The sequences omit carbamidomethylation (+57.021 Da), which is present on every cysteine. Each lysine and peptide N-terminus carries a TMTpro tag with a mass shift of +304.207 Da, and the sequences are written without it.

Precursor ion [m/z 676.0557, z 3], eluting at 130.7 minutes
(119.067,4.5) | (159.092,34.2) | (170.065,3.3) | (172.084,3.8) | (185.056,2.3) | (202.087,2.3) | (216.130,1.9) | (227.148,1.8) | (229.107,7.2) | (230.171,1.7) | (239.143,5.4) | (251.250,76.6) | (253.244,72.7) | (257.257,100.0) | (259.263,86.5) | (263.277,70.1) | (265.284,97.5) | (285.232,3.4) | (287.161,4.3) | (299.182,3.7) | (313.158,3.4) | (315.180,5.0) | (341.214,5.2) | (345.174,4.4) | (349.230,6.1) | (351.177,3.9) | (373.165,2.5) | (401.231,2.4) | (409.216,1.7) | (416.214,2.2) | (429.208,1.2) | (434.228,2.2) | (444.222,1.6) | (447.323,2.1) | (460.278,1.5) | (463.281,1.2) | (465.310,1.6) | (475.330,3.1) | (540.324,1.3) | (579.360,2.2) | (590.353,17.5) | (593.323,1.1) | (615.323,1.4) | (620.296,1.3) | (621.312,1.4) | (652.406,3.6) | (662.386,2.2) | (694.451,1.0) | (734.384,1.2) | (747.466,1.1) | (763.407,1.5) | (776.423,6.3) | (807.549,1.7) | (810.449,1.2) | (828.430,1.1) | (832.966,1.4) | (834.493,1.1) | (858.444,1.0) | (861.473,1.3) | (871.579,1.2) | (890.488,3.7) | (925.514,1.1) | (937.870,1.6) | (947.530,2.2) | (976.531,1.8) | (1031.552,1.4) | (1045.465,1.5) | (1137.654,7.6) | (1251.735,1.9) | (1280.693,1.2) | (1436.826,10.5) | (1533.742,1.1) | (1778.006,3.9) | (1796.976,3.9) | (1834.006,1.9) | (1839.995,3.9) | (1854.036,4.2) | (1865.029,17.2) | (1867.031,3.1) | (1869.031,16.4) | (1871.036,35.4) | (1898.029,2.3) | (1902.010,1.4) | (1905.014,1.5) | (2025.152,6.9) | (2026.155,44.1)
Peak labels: [(694.451, "y3 +SKR"), (807.549, "y4 +L"), (1137.654, "y7 +SNE"), (1436.826, "y9 +WL"), (832.966, "y11^2 +LD"), (590.353, "b3 +GLD"), (776.423, "b4 +W"), (976.531, "b6 +LS"), (460.278, "y5-NH3^2"), (1834.006, "b11-H2O"), (447.323, "a2"), (2026.155, "parent"), (159.092, "W immonium")]
Interpretation: GLDWLSNELSKR
Estimated probability: 0.60
Runners-up: none

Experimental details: Organism: Cricetulus griseus. Conditions of this sample: run type: fraction series; strain: CHO-K1 GS; material: cells; extract: tryptic peptides, high pH reversed-phase fraction; fraction: fraction 4. Cleaved with trypsin. Measurements were performed with timsTOF Pro as the instrument.